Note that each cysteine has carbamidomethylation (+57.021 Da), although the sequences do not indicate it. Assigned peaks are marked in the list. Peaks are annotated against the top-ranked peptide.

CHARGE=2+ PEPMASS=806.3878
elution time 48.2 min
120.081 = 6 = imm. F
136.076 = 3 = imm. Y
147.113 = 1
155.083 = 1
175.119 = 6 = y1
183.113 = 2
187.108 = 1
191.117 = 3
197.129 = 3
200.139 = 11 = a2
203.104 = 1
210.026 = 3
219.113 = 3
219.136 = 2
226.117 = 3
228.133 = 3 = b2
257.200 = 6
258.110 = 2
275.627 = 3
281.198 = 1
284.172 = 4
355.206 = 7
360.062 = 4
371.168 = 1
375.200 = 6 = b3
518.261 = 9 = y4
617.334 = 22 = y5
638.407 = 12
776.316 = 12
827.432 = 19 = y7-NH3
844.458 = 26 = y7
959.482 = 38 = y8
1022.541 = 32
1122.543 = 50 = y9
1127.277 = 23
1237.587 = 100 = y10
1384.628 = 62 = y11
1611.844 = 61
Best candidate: NLFDYDQVVNTQR
Reliability: very strong, 99%
Calculated mass: 1610.7689 Da; Mass error: -4.9 ppm; Explained intensity: 65%; Bonds covered: 8 of 12; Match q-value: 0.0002; From protein: Protein translocase subunit SecA (CHLRE_12g517900v5, A0A2K3D3X9); Position in protein: 788-800; Taxon: Chlamydomonas reinhardtii; Residues whose order the peaks leave open: N1-L2, Q7-V8, N10-Q12

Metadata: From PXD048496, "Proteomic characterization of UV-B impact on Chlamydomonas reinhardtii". This one is from Chlamydomonas reinhardtii. The sample: material: cells, membrane-enriched pellet; treatment: UV-B; time: 16 h; medium: High Salt Medium. The digest was prepared with trypsin. Data were collected on Q Exactive HF.